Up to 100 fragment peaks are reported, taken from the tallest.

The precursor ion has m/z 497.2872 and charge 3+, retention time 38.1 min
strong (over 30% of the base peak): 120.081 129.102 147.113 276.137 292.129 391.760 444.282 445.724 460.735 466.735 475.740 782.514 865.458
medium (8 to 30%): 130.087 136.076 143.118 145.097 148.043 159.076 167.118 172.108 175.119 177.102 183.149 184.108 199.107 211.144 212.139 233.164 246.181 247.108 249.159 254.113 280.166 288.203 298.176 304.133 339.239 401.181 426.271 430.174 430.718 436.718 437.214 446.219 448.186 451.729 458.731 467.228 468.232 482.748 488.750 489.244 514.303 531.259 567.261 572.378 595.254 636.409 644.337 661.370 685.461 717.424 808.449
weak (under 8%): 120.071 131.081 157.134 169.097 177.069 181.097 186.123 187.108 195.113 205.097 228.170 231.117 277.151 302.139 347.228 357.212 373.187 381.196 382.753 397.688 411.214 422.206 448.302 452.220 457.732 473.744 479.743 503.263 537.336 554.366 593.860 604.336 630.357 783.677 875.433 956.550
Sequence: (+57.02)-M(+15.99)VSGFIPLKPTVK
Match probability: 70%
Annotation:
mz,ion
147.113,y1
246.181,y2
347.228,y3
444.282,y4
572.378,y5
685.461,y6
782.514,y7
391.760,y7^2
448.302,y8^2
593.860,y11^2
304.133,b2
448.186,b4
595.254,b5
129.102,y1-H2O
130.087,y1-NH3
228.170,y2-H2O
426.271,y4-H2O
554.366,y5-H2O
382.753,y7-H2O^2
430.174,b4-H2O
531.259,b5-CH4SO
644.337,b6-CH4SO
177.069,a1
276.137,a2
567.261,a5
280.166,internal PTV-H2O
292.129,internal SGF
298.176,internal PTV
339.239,internal PLK
537.336,internal PLKPT
636.409,internal PLKPTV
120.081,immonium F

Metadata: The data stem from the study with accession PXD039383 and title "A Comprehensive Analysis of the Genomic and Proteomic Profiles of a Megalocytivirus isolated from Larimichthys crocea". The biological material was derived from Megalocytivirus sp. Sample conditions: strain: FD201807; material: supernatant of virus-infected cells; genome: OQ475017. Proteins were proteolysed with trypsin. MS2 spectra: HCD, acquired on Q Exactive HF.